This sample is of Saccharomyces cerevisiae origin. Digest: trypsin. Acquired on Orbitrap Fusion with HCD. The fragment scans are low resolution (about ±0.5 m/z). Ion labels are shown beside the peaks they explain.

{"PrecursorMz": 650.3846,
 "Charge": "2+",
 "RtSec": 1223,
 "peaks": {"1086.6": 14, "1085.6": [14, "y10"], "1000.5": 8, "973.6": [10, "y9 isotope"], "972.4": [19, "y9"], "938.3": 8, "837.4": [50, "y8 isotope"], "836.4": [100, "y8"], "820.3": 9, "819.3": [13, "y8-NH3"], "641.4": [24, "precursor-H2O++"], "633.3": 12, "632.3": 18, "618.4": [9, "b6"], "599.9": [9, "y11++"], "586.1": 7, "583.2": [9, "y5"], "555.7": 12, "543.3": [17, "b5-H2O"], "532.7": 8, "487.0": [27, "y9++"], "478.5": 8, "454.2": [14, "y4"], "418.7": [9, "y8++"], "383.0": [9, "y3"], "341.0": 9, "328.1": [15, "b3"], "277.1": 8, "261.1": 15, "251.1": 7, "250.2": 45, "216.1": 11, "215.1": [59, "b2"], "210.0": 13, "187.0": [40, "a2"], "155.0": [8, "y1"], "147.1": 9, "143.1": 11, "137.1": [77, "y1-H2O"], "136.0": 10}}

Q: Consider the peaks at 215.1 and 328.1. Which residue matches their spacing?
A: Gap 113.0: leucine or isoleucine (L/I), residue mass 113.1.

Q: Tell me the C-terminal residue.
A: K (lysine).

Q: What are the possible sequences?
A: TILK(+8)PGVEANNK(+8)
Confidence in the match: 99%
Competing matches: none close